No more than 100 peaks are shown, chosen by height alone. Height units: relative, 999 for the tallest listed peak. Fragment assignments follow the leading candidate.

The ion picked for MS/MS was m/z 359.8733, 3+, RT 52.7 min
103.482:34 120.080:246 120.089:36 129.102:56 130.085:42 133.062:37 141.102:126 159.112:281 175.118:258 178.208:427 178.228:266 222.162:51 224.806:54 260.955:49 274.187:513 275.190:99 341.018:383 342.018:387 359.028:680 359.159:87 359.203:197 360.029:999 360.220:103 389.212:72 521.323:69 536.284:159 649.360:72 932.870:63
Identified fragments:
- y1, 175.118
- y2, 274.187
- y3, 389.212
- y4, 536.284
- y5, 649.360
- a2, 159.112
- imm(F), 120.080
- y2 13C, 275.190
Sequence: SVK[GG]IFDVR, probability 0.99
Theoretical neutral mass: 1076.5978 Da
Mass error: +0.2 ppm
Intensity explained: 29%
Backbone bonds with an ion: 5 of 7
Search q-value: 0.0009
Protein: Protein SEC13 homolog (SEC13, P55735)

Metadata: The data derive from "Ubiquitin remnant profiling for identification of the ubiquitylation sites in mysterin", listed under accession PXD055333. Sampled organism(s): Homo sapiens. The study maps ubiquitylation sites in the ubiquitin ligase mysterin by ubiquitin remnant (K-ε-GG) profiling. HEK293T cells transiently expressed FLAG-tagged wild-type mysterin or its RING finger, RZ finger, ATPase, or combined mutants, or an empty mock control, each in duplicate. Sample details: strain: HEK293T; material: cells; genotype: mysterin ATPase mutant (K2426A/K2775A) overexpression; extract: K-ε-GG ubiquitin remnant peptide enrichment. The protease here was trypsin. Precursors were fragmented using HCD; instrument: Orbitrap Fusion Lumos.